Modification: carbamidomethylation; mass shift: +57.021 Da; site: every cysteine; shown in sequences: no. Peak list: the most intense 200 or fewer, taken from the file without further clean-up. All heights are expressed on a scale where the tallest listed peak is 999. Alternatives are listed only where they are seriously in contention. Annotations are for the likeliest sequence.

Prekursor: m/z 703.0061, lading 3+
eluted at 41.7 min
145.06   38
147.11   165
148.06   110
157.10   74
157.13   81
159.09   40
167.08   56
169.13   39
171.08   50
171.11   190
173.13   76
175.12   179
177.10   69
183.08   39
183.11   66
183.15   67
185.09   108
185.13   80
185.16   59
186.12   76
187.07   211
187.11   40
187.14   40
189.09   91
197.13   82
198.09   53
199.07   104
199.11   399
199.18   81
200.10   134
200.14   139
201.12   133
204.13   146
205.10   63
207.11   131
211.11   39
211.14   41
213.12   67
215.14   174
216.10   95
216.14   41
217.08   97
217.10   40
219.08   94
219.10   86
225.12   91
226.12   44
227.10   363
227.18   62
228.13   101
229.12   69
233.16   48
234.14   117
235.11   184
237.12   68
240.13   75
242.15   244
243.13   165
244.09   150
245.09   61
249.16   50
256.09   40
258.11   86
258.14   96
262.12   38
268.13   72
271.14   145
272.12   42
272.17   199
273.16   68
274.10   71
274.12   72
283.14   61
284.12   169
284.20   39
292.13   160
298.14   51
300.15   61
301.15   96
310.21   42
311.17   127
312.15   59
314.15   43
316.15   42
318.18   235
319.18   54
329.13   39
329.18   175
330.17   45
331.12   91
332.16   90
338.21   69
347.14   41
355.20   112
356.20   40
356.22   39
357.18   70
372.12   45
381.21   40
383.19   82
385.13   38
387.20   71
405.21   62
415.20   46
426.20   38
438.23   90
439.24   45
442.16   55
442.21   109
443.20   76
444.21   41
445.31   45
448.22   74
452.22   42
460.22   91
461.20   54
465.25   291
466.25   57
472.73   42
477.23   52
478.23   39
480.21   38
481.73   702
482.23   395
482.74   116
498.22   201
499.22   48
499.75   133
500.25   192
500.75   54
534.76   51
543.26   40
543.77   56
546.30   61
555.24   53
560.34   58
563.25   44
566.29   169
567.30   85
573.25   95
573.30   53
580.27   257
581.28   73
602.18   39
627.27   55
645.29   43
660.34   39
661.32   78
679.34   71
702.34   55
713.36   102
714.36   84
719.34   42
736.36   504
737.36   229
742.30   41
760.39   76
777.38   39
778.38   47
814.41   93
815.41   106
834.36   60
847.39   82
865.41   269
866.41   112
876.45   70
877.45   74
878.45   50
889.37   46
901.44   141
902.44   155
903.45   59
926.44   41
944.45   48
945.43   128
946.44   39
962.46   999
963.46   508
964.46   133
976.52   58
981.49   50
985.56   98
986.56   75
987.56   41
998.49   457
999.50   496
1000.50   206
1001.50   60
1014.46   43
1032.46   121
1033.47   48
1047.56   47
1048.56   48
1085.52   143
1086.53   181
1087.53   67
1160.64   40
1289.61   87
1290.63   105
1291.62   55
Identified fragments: y(1) = 147.11, y(2) = 204.13, y(3) = 318.18, y(4) = 465.25, y(5) = 580.27, y(6) = 679.34, y(7) = 736.36, y(8) = 865.41, y(9) = 962.46, y(9)^2 = 481.73, b(2) = 242.15, b(3) = 329.18, b(4) = 460.22, b(5) = 573.30, b(10) = 1032.46, y(2)-18 = 186.12, y(2)-17 = 187.11, y(3)-17 = 301.15, y(4)-17 = 448.22, y(5)-17 = 563.25, y(6)-18 = 661.32, y(7)-17 = 719.34, y(8)-18 = 847.39, y(9)-18 = 944.45, y(9)-17 = 945.43, y(9)-18^2 = 472.73, b(2)-17 = 225.12, b(3)-18 = 311.17, b(3)-17 = 312.15, b(4)-18 = 442.21, b(4)-17 = 443.20, b(10)-18 = 1014.46, int. GEG = 244.09, int. ESG-18 = 256.09, int. GVD = 272.12, int. ESG = 274.10, int. PEG = 284.12, int. EGL = 300.15, int. SMI-18 = 314.15, int. QSM-18 = 329.13, int. IES = 330.17, int. SGEG = 331.12, int. SMI = 332.16, int. QSM = 347.14, int. GEGL = 357.18, int. PEGV = 383.19, int. SMIE = 461.20, int. PEGVD = 498.22, int. PEGVDF = 645.29, int. GEG isotope = 245.09, y(3) isotope = 319.18, y(4) isotope = 466.25, y(9)^2 isotope = 482.23, y(9)^2 2nd isotope = 482.74, int. PEGVD isotope = 499.22, y(5) isotope = 581.28, y(7) isotope = 737.36, y(8) isotope = 866.41, y(9)-17 isotope = 946.44, y(9) isotope = 963.46, y(9) 2nd isotope = 964.46, b(10) isotope = 1033.47
Peptide matches:
1) LQSMIESGEGLPEGVDFNGK, probability 99%
Modified residues: none
Chemical formula: C90H143N23O33S
Calculated monoisotopic mass: 2105.9939 Da
Mass error: +1.2 ppm
Bond coverage: 14 of 19
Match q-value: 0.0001
Species: Aliivibrio salmonicida
Observed mass: 2105.996 Da
Residues whose order the peaks leave open: L1-Q2, E6-G10
Likely co-fragmented peptide: IGFSPSTFGAGFSK/2 at m/z 701.85, with b(2) = 171.11, y(2) = 234.14, y(3) = 381.21, b(4) = 405.21, y(4) = 438.23, y(6) = 566.29, y(7) = 713.36, y(8) = 814.41, y(9) = 901.44, y(10) = 998.49, y(11) = 1085.52, y(13) = 1289.61

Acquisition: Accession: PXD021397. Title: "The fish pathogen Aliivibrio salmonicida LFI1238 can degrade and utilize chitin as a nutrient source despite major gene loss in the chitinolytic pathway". In terms of species, the sample is from Aliivibrio salmonicida LFI1238. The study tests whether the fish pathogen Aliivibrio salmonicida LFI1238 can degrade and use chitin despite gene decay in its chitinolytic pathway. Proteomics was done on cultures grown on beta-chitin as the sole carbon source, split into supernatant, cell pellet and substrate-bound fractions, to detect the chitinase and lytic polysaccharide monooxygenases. Experimental condition: strain: LFI1238; medium: minimal medium with 1% beta-chitin as sole carbon source; time: mid-exponential phase. Peptides were produced with trypsin as the protease. Run on Q Exactive, fragmented with HCD.